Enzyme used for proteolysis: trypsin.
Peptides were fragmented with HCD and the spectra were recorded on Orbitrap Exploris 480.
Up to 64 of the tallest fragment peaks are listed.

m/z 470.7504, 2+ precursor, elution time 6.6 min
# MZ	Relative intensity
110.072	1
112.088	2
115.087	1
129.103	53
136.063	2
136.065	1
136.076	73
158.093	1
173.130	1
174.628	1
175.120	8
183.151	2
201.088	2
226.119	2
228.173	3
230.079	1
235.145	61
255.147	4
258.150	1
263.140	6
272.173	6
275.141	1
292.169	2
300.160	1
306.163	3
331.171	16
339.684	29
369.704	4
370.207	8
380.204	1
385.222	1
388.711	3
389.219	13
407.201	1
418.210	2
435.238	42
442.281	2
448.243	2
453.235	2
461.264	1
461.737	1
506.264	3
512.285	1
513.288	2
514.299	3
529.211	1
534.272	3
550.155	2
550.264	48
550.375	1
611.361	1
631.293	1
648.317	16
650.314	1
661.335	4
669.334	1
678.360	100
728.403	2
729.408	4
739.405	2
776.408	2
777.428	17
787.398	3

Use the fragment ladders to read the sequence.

Neutral mass 939.486 Da (precursor m/z 470.7504, 2+).

y ladder (C-terminus first), start = water + proton (19.018):
y1 175.120: +156.102 = R
y2 272.173: +97.053 = P
y3 435.238: +163.065 = Y
y4 550.264: +115.026 = D
y5 678.360: +128.096 = K
y6 777.428: +99.068 = V
Mass difference, last y ion to MH+: 163.07 = Y

b series, read from the N-terminus, starting from a proton (1.007):
b2 263.140: +262.133 = a gap that fits V + Y (order open)
b4 506.264: +243.124 = a gap that fits D + K, or R + S (order open)
b5 669.334: +163.070 = Y
From the final b ion to the full peptide (MH+, water subtracted): 253.15 = a gap that fits P + R (order open)

We match the spectrum to YVKDYPR, calculated mass 939.481 Da.

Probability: 0.99
Peaks accounted for: 175.120 y1+, 272.173 y2+, 435.238 y3+, 550.264 y4+, 678.360 y5+, 339.684 y5++, 777.428 y6+, 389.219 y6++, 263.140 b2+, 506.264 b4+, 669.334 b5+, 158.093 y1-NH3+, 255.147 y2-NH3+, 418.210 y3-NH3+, 661.335 y5-NH3+, 331.171 y5-NH3++, 235.145 a2+, 228.173 int VK, 112.088 immonium R-NH3, 136.076 immonium Y